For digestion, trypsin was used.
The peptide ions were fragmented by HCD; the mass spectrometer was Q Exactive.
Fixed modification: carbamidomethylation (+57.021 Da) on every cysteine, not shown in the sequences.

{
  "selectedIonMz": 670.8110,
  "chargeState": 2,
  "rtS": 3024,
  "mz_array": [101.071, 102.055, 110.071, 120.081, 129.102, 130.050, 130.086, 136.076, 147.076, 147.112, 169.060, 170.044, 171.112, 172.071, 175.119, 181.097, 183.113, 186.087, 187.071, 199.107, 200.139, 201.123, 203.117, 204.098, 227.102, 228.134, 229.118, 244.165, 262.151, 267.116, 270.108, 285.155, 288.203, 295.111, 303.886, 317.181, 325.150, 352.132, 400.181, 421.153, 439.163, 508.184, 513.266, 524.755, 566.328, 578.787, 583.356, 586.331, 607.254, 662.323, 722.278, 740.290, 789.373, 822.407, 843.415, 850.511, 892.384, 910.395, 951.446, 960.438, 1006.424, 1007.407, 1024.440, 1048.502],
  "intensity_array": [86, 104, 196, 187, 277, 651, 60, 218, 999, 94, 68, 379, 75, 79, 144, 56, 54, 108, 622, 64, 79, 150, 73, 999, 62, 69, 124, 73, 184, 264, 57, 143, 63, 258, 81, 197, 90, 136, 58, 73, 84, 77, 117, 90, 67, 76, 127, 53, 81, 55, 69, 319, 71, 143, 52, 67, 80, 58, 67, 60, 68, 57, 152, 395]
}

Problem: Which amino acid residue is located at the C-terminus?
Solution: Glutamine, symbol Q.

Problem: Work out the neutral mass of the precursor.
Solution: 1339.607 Da [(m/z − 1.00728) × 2].

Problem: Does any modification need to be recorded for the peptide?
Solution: Yes, as follows: oxidation on M1.

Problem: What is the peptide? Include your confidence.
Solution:
1) M(ox)FGSSVDLGNLGQ, 0.99

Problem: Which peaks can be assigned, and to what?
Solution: 101.071 is imm. Q; 120.081 is imm. F; 130.050 is y1-NH3; 147.076 is y1; 171.112 is internal LG; 172.071 is internal GN; 186.087 is y2-H2O; 187.071 is y2-NH3; 200.139 is internal NL-CO; 201.123 is internal DL-CO; 204.098 is y2; 228.134 is internal NL; 229.118 is internal DL; 267.116 is a2; 285.155 is internal LGN; 295.111 is b2; 317.181 is y3; 352.132 is b3; 400.181 is internal DLGN; 421.153 is b4-H2O; 439.163 is b4; 508.184 is b5-H2O; 607.254 is b6-H2O; 722.278 is b7-H2O; 740.290 is b7; 789.373 is b8-CH4SO; 892.384 is b9-H2O; 910.395 is b9; 960.438 is b10-CH4SO; 1006.424 is b10-H2O; 1007.407 is b10-NH3; 1024.440 is b10

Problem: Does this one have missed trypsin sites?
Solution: None were missed.

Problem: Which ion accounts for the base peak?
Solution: At m/z 204.098: y2, corresponding to the last 2 residues (GQ), charge 1+.

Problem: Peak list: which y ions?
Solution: y1, y2 and y3.

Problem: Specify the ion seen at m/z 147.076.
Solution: m/z 147.076 corresponds to y1, i.e. the last residue (Q), charge 1+.